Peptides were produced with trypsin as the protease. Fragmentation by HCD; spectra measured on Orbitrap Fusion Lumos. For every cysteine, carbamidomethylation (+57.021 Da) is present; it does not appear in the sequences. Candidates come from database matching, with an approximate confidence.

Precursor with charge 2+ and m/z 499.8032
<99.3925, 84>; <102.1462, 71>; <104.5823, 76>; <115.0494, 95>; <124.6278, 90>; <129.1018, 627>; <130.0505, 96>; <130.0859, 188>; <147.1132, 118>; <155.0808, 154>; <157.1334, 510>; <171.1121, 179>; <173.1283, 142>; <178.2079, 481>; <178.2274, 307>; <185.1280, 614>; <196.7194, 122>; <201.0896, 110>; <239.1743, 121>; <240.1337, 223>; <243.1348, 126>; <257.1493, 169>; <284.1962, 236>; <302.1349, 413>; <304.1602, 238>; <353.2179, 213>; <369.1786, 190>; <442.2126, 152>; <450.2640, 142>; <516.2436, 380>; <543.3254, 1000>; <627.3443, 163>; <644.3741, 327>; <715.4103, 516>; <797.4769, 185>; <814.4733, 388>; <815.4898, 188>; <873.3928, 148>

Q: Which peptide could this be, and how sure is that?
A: ALVATPGK[GG]K (secure)

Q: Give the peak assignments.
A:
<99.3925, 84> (unknown); <102.1462, 71> (unknown); <104.5823, 76> (unknown); <115.0494, 95> (unknown); <124.6278, 90> (unknown); <129.1018, 627> (y(1)-18); <130.0505, 96> (unknown); <130.0859, 188> (y(1)-17); <147.1132, 118> (y(1)); <155.0808, 154> (int. PG); <157.1334, 510> (a(2)); <171.1121, 179> (int. VA); <173.1283, 142> (unknown); <178.2079, 481> (unknown); <178.2274, 307> (unknown); <185.1280, 614> (b(2)); <196.7194, 122> (unknown); <201.0896, 110> (unknown); <239.1743, 121> (unknown); <240.1337, 223> (unknown); <243.1348, 126> (unknown); <257.1493, 169> (unknown); <284.1962, 236> (b(3)); <302.1349, 413> (unknown); <304.1602, 238> (unknown); <353.2179, 213> (unknown); <369.1786, 190> (unknown); <442.2126, 152> (unknown); <450.2640, 142> (unknown); <516.2436, 380> (unknown); <543.3254, 1000> (y(4)); <627.3443, 163> (y(5)-17); <644.3741, 327> (y(5)); <715.4103, 516> (y(6)); <797.4769, 185> (unknown); <814.4733, 388> (y(7)); <815.4898, 188> (unknown); <873.3928, 148> (unknown)

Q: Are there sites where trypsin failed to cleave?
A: None present.

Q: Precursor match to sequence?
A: That is an error of -0.2 ppm, since the calculated m/z is 499.8033.

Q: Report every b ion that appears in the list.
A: b2 and b3.

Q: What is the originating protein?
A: Nucleolin (NCL, P19338), residues 117 to 125.